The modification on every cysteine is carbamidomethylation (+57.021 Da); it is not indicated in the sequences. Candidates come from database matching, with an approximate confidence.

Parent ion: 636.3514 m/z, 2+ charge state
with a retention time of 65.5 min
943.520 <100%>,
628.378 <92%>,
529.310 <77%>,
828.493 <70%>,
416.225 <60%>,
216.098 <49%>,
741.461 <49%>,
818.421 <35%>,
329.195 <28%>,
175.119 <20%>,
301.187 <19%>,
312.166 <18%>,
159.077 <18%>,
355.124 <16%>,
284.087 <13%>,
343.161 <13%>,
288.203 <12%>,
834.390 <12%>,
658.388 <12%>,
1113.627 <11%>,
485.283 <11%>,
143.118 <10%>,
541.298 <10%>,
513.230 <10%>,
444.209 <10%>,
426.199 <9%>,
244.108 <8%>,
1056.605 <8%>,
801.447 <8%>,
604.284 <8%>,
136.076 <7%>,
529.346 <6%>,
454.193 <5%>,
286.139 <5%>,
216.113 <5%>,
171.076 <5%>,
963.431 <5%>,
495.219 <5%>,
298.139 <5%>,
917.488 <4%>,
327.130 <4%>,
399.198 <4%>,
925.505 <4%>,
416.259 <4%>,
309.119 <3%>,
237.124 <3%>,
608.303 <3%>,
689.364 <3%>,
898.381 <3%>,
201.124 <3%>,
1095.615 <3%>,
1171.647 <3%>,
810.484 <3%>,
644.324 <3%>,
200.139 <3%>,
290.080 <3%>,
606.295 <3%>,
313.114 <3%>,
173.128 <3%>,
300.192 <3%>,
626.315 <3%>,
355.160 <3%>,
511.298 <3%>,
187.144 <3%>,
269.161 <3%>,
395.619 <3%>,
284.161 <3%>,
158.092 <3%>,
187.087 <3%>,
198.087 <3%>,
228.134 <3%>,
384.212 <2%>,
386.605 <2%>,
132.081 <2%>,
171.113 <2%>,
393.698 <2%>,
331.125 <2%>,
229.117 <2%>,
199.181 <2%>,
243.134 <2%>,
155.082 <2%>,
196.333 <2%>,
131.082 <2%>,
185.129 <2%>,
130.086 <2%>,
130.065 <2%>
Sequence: TGGLDSLVLSPGR
Confidence: 99%
Modified residues: none; Calculated monoisotopic mass: 1270.6881 Da; Precursor mass error: +0.1 ppm; Bond coverage: 9 of 12; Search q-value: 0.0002; Species: Mus musculus; Stretches of unproven order: T1-G2, L4-D5, P11-G12
Annotation: 175.119 (y1), 329.195 (y3), 416.225 (y4), 529.310 (y5), 628.378 (y6), 741.461 (y7), 828.493 (y8), 1056.605 (y10), 1113.627 (y11), 159.077 (b2), 216.098 (b3), 444.209 (b5), 644.324 (b7), 158.092 (y1-NH3), 312.166 (y3-NH3), 399.198 (y4-NH3), 511.298 (y5-H2O), 810.484 (y8-H2O), 1095.615 (y11-H2O), 198.087 (b3-H2O), 426.199 (b5-H2O), 513.230 (b6-H2O), 626.315 (b7-H2O), 925.505 (b10-H2O), 131.082 (a2), 143.118 (int(GL-CO)), 155.082 (int(PG)), 171.113 (int(GL)), 173.128 (int(SL-CO)), 201.124 (int(SL)), 228.134 (int(GGL)), 229.117 (int(LD)), 286.139 (int(GLD)), 300.192 (int(SLV)), 343.161 (int(GGLD))

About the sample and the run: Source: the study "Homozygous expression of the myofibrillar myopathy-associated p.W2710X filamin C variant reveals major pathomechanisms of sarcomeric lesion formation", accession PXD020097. Taxonomy: Mus musculus. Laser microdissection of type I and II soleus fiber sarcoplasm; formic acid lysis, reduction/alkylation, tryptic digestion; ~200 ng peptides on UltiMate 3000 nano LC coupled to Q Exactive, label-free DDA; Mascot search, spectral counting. Recorded for this sample: material: soleus muscle fiber sarcoplasm, laser-microdissected; extract: tryptic digest. The peptides come from proteins digested with trypsin. Acquisition was done on Q Exactive.